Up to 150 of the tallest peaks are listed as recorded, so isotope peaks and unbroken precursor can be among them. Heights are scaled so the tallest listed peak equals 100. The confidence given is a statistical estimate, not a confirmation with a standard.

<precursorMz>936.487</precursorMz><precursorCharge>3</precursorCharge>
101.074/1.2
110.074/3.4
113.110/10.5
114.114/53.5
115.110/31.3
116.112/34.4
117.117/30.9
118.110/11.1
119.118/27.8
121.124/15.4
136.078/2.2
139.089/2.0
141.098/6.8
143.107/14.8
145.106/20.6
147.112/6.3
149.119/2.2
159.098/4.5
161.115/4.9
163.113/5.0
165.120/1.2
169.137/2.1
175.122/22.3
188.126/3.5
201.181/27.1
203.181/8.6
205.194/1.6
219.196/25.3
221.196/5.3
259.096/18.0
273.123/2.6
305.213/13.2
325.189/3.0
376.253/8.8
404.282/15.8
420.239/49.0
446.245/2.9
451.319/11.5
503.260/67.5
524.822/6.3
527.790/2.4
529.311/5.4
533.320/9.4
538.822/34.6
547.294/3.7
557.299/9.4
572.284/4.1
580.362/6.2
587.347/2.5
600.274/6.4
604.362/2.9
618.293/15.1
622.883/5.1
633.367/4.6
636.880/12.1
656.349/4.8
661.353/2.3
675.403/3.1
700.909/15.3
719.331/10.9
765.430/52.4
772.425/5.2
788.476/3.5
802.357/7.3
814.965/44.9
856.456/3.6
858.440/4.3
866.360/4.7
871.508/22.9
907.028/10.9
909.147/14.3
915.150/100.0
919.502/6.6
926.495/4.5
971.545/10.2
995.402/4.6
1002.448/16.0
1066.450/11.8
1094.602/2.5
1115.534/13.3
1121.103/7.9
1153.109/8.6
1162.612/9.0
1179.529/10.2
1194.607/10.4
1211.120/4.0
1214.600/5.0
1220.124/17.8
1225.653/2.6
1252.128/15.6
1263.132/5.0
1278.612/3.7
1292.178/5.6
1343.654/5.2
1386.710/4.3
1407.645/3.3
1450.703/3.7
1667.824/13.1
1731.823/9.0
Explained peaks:
ion	m/z
y1 +R	175.122
y5	503.260
y6 +D	618.293
y7 +T	719.331
y8 +M(ox)	866.360
y9 +E	995.402
y10 +A	1066.450
y11 +I	1179.529
y12 +V	1278.612
y13 +E	1407.645
y16 +PVQ	1731.823
y19^2+ +HSK(itraq8)	1194.607
b1 +(itraq8)-D	420.239
b2 +H	557.299
b4^2+ +SK(itraq8)	538.822
b5^2+ +P	587.347
b6^2+ +V	636.880
b7^2+ +Q	700.909
b8^2+ +E	765.430
b9^2+ +V	814.965
b10^2+ +I	871.508
b11^2+ +A	907.028
b12^2+ +E	971.545
b15^2+ +M(ox)TD	1153.109
y2-NH3	273.123
y6-H2O	600.274
y10-CH4SO	1002.448
y11-CH4SO	1115.534
y12-CH4SO	1214.600
y13-CH4SO	1343.654
y16-CH4SO	1667.824
y19-CH4SO^2+	1162.612
a2	529.311
precursor-CH4SO^3+	915.150
internal PVQ	325.189
Imm-H	110.074
whole tag	305.213
reporter	113.110
reporter	114.114
reporter	115.110
reporter	116.112
reporter	117.117
reporter	118.110
reporter	119.118
Proposed peptide: (itraq8)-DHSK(itraq8)PVQEVIAEM(ox)TDGGVDR
Assignment confidence: 0.99
Modified residues: an iTRAQ 8-plex tag on the N-terminus, an iTRAQ 8-plex tag on K4 and oxidation on M13; Share of listed intensity explained: 68%; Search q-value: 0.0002; Protein match: Alcohol dehydrogenase 1 (Lalb_Chr23g0271341, A0A6A4NIT5)

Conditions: The study's record names Lupinus albus and Lupinus mutabilis. The study asks how sugar starvation and asparagine feeding change the proteome of lupin embryonic axes, with a focus on lipid breakdown, peroxisomes and autophagy. Embryonic axes of white lupin and Andean lupin were isolated from imbibed seeds and cultured for 96 h in the dark on Heller medium with or without 60 mM sucrose, each with or without 35 mM asparagine. Proteins were compared by multiplexed iTRAQ labelling in three independent experiments. Recorded for this sample: material: embryonic axes; time: 96 h in vitro culture; medium: Heller medium. The protease used was trypsin. Acquired on Q Exactive.